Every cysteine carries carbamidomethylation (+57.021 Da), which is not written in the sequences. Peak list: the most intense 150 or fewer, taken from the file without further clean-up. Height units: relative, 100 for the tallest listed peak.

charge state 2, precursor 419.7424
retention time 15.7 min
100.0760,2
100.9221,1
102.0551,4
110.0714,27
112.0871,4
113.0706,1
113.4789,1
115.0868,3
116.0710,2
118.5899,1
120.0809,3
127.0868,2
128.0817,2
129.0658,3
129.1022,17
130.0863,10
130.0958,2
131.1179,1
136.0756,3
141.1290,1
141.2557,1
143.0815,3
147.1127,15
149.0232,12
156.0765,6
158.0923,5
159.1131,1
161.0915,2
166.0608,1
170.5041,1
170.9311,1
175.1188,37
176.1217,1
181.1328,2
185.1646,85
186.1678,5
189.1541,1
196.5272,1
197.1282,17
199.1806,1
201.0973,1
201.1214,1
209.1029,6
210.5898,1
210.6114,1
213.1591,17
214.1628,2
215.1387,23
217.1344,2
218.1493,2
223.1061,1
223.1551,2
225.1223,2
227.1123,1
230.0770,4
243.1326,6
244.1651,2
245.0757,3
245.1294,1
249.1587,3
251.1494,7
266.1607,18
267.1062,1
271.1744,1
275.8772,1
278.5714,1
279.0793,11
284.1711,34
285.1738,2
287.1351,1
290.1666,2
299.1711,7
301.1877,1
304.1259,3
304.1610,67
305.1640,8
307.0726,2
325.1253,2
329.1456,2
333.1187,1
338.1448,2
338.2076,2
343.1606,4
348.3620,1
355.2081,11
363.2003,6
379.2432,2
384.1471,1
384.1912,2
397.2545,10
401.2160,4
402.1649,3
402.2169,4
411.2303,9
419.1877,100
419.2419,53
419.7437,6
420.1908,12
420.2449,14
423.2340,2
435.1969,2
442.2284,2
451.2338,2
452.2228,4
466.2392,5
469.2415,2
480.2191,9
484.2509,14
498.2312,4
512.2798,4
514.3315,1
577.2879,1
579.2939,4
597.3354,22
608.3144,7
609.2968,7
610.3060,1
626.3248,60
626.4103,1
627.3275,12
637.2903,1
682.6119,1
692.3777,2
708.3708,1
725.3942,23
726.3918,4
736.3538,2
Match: LVNDIHK (confidence 99%)
Chemical formula: C37H63N11O11
Calculated mass: 837.4709 Da
Bond coverage: 6 of 6
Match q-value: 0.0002
Protein: ATP-dependent 6-phosphofructokinase (PFK, A0A176W1R0)
Protein positions: 239-245
Organism: Marchantia polymorpha
Peak identities: imm(H) 110.0714, y1-H2O 129.1022, y1-NH3 130.0863, y1 147.1127, a2 185.1646, a2 isotope 186.1678, b2 213.1591, b2 isotope 214.1628, internal-IH-CO 223.1551, internal-ND 230.0770, internal-IH 251.1494, y2-H2O 266.1607, y2 284.1711, y2 isotope 285.1738, internal-VND 329.1456, internal-NDI 343.1606, y6 2+ 363.2003, y3-H2O 379.2432, y3 397.2545, precursor-NH3 2+ 411.2303, precursor 2+ 419.7437, b4 442.2284, internal-NDIH 480.2191, y4 512.2798, y5-H2O 608.3144, y5-NH3 609.2968, y5 626.3248, y5 isotope 627.3275, b6 692.3777, y6-NH3 708.3708, y6 725.3942, y6 isotope 726.3918

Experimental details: The sample analysed here came from Marchantia polymorpha. Sample conditions: run type: fraction series; material: thallus with rhizoids; pooled conditions: Tak-1, Tak-2, Mpfer-1, Mpmri-1; extract: strong cation exchange fractionation; fraction: SCX fraction 8. The protease here was trypsin. Fragmentation by HCD; spectra measured on Q Exactive Plus.